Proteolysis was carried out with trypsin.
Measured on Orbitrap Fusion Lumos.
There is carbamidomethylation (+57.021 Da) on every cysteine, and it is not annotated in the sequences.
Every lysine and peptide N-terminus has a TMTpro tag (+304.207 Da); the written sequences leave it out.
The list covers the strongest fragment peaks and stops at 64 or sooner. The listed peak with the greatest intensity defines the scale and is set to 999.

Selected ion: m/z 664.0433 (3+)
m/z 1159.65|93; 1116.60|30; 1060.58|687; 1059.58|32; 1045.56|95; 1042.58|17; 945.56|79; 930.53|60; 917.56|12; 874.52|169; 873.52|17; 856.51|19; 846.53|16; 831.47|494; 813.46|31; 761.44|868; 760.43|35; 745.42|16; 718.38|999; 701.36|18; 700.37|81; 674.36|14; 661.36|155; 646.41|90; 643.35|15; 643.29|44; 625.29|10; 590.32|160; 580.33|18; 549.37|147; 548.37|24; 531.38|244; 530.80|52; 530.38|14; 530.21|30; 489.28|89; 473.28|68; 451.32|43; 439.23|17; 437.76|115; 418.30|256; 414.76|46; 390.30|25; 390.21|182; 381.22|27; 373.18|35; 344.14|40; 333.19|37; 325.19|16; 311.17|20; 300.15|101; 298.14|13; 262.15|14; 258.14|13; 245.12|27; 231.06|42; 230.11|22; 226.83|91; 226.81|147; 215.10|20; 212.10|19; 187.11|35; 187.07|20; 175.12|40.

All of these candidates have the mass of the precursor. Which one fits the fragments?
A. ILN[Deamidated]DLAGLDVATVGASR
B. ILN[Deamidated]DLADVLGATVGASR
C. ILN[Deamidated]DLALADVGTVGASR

Candidate B: ILN[Deamidated]DLADVLGATVGASR.

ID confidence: 99%
Ion assignments: y1+ at 175.12; internal-AD at 187.07; internal-DV-CO at 187.11; internal-GAT-H2O at 212.10; internal-DV at 215.10; internal-GAT at 230.11; internal-N[Deamidated]D at 231.06; y2-NH3+ at 245.12; internal-TVG at 258.14; y2+ at 262.15; internal-DLA at 300.15; y3+ at 333.19; internal-LN[Deamidated]D at 344.14; y4-NH3+ at 373.18; y4+ at 390.21; a1+ at 390.30; b1+ at 418.30; y5+ at 489.28; b2+ at 531.38; y6+ at 590.32; y7-H2O+ at 643.35; b3+ at 646.41; y7+ at 661.36; y8-H2O+ at 700.37; y8+ at 718.38; b4+ at 761.44; y9-H2O+ at 813.46; y9+ at 831.47; a5+ at 846.53; b5-H2O+ at 856.51; b5+ at 874.52; a6+ at 917.56; y10+ at 930.53; b6+ at 945.56; b7-H2O+ at 1042.58; y11+ at 1045.56; b7+ at 1060.58; y12+ at 1116.60; b8+ at 1159.65